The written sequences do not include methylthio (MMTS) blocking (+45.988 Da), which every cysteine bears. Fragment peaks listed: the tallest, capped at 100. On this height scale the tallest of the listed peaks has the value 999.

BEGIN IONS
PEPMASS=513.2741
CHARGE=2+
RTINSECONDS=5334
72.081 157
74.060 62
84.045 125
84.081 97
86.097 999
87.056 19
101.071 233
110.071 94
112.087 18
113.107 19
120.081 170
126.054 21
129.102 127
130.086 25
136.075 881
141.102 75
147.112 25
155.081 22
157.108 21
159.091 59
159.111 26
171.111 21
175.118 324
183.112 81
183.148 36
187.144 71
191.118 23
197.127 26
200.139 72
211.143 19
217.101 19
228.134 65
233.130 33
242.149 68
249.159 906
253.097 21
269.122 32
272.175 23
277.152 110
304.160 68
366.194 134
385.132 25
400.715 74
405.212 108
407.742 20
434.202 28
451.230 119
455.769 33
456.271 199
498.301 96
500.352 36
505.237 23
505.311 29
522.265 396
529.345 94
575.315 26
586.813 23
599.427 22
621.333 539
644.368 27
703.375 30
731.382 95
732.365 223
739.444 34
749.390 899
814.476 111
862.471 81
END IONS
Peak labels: 175.12 (y1 +R); 304.16 (y2 +E); 451.23 (y3 +F); 522.27 (y4 +A); 621.33 (y5 +V); 749.39 (y6 +Q); 862.47 (y7 +I); 277.15 (b2 +YI); 405.21 (b3 +Q); 575.32 (b5 +VA); 157.11 (y1-H2O); 434.20 (y3-NH3); 505.24 (y4-NH3); 731.38 (y6-H2O); 732.37 (y6-NH3); 366.19 (y6-H2O 2+); 249.16 (a2); 171.11 (internal VA); 200.14 (internal QV-CO); 228.13 (internal QV); 242.15 (internal IQ); 72.08 (imm V); 84.05 (imm E-H2O); 86.10 (imm L/I); 101.07 (imm Q); 112.09 (imm R-NH3); 120.08 (imm F); 136.08 (imm Y)
First choice: YIQVAFER
P(correct): 99%
Modified residues: none | Chemical formula: C48H72N12O13 | Calculated mass: 1024.5342 Da | Mass error: -0.5 ppm | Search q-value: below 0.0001 | Protein: N-terminal acetyltransferase B complex subunit MDM20 (MDM20, Q12387) | Organism: Saccharomyces cerevisiae | Observed mass: 1024.534 Da | Residues whose order the peaks leave open: none

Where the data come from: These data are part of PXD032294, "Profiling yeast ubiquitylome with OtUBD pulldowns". This sample is of Saccharomyces cerevisiae origin. Sample details: material: whole cell lysate, affinity pulldown eluate; medium: YPD; time: mid-exponential phase. Enzyme used for proteolysis: trypsin. Instrument used: Q Exactive.